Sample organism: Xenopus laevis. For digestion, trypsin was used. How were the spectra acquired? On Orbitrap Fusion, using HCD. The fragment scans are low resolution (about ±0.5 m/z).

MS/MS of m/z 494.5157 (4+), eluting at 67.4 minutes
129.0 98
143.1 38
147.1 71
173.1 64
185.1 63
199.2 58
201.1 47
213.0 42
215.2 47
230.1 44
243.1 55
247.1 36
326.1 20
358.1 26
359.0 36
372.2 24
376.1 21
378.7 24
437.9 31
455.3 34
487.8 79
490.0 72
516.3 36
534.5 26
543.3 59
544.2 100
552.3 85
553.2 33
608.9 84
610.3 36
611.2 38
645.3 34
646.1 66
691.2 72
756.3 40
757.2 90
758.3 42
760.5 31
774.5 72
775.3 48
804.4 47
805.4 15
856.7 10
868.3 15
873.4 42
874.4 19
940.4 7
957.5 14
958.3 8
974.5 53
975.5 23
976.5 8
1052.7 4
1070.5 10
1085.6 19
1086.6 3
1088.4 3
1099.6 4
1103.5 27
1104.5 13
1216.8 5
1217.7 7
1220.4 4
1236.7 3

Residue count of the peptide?
Peptide length = 17 residues.

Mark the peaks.
129.0 is y1-H2O, 147.1 is y1, 247.1 is b2, 358.1 is b3-H2O, 376.1 is b3, 487.8 is y8++, 516.3 is y4, 608.9 is y10++, 645.3 is y5, 646.1 is b6, 774.5 is y6, 873.4 is y7, 874.4 is y7 M+1, 957.5 is y8-NH3, 958.3 is y8-NH3 M+1, 974.5 is y8, 975.5 is y8 M+1, 1085.6 is y9-H2O, 1103.5 is y9, 1104.5 is y9 M+1, 1216.8 is y10

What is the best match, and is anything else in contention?
MDENVGLLETVEELKKK [secure, 99%]

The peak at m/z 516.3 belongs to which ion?
m/z 516.3, ion y4, the last 4 residues (LKKK), charge 1+.